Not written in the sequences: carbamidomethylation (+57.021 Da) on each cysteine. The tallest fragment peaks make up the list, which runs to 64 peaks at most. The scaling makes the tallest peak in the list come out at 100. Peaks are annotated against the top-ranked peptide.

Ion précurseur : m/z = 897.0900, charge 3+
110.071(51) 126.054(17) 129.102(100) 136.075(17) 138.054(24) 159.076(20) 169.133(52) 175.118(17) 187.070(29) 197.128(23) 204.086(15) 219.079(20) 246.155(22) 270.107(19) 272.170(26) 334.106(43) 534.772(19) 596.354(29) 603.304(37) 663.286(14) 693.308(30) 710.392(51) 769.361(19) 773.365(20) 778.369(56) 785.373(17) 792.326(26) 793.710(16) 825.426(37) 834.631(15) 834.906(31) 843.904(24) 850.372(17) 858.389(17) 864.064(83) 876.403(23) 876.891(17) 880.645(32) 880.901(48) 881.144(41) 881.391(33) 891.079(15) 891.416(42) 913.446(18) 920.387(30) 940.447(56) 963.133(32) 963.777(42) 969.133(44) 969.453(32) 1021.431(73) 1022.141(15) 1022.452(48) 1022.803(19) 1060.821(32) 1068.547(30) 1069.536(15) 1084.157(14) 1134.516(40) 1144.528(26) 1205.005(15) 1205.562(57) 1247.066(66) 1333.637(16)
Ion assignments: 175.118: y1 +R, 246.155: y2 +A, 663.286: y5 +QCE, 792.326: y6 +E, 920.387: y7 +Q, 1021.431: y8 +T, 1134.516: y9 +I, 1205.562: y10 +A, 1333.637: y11 +K, 773.365: y13 2+ +PD, 1247.066: y21 2+, 864.064: y22 3+ +P, 197.128: b2 +VP, 913.446: b8, 1144.528: b10 +CA, 778.369: b14 2+, 834.906: b15 2+ +I, 769.361: b14-H2O 2+, 940.447: b17-H2O 2+, 169.133: a2, 891.079: parent-H2O 3+, 891.416: parent-NH3 3+
Proposed sequence: VPPNSRFDCAPDKAITQEQCEAR - 99%
Modified residues: only the fixed ones | Formula: C111H177N35O39S2 | Error: +3.6 ppm | Matched intensity: 40% | Bonds covered: 13 of 22 | Protein match: Lysosomal alpha-glucosidase (GAA, P10253) | Taxon: Homo sapiens | Precursor neutral mass: 2688.248 Da

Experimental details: In terms of species, the sample is from Homo sapiens. Recorded for this sample: material: urine; clinical group: healthy; extract: protein fraction (ultrafiltration retentate, digested); fraction: fraction 7-9; method: LC-MS/MS, Q Exactive. The technique used to fragment the peptides was HCD.